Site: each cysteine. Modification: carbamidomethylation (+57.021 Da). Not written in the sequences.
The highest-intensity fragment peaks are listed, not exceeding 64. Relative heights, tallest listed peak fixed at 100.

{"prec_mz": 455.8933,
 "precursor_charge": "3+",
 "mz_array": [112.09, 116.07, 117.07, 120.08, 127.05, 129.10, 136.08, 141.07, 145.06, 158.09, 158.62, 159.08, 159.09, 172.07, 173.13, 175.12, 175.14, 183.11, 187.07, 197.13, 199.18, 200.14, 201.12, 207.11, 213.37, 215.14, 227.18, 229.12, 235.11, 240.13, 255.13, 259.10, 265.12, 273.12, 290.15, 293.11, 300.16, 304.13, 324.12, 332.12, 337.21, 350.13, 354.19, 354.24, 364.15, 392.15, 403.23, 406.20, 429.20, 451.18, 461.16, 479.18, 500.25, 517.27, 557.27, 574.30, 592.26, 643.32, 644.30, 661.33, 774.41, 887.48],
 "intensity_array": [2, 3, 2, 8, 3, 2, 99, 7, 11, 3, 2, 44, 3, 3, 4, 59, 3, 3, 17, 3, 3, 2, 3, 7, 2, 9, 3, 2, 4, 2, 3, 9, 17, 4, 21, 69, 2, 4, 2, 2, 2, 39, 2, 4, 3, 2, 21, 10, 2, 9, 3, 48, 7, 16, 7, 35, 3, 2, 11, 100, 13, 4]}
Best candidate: DAYEIISGNLDR (99%)
Calculated monoisotopic mass: 1364.6572 Da
Mass error: +0.6 ppm
Cleavages seen: 10 of 11
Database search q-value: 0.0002
From protein: 3-oxoacyl-[acyl-carrier-protein] reductase (BJF96_g8268, A0A2J8BUG1)
Location: 253-264
Protein's organism: Verticillium dahliae
Neutral mass: 1364.658 Da
Identified fragments:
| m/z | ion |
|---|---|
| 175.12 | y1+ |
| 290.15 | y2+ |
| 403.23 | y3+ |
| 517.27 | y4+ |
| 574.30 | y5+ |
| 661.33 | y6+ |
| 774.41 | y7+ |
| 887.48 | y8+ |
| 187.07 | b2+ |
| 350.13 | b3+ |
| 479.18 | b4+ |
| 592.26 | b5+ |
| 158.09 | y1-NH3+ |
| 273.12 | y2-NH3+ |
| 500.25 | y4-NH3+ |
| 557.27 | y5-NH3+ |
| 643.32 | y6-H2O+ |
| 644.30 | y6-NH3+ |
| 332.12 | b3-H2O+ |
| 461.16 | b4-H2O+ |
| 159.08 | a2+ |
| 451.18 | a4+ |
| 117.07 | internal-SG-CO |
| 127.05 | internal-SG-H2O |
| 145.06 | internal-SG |
| 172.07 | internal-GN |
| 173.13 | internal-IS-CO |
| 183.11 | internal-IS-H2O |
| 199.18 | internal-II-CO |
| 201.12 | internal-IS |
| 207.11 | internal-AY-CO |
| 227.18 | internal-II |
| 229.12 | internal-LD |
| 235.11 | internal-AY |
| 259.10 | internal-SGN |
| 265.12 | internal-YE-CO |
| 293.11 | internal-YE |
| 364.15 | internal-AYE |
| 406.20 | internal-YEI |
| 112.09 | imm. R-NH3 |
| 136.08 | imm. Y |

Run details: Biological source: Verticillium dahliae JR2. The study examines how the transcription factor Vta3 of the tomato wilt fungus Verticillium dahliae controls virulence genes and the regulator Mtf1. For proteomics, GFP-Trap pull-downs from the wild type, a free-GFP strain and a Vta3-GFP strain tested whether Mtf1 co-purifies with Vta3. Sample conditions: strain: JR2; material: mycelium; medium: potato dextrose medium; time: 5 days growth; extract: GFP-Trap pull-down eluate. Proteins were subjected to digestion with trypsin. Instrument = Q Exactive HF. Fragment peaks have been charge-reduced to 1+ wherever their charge could be determined.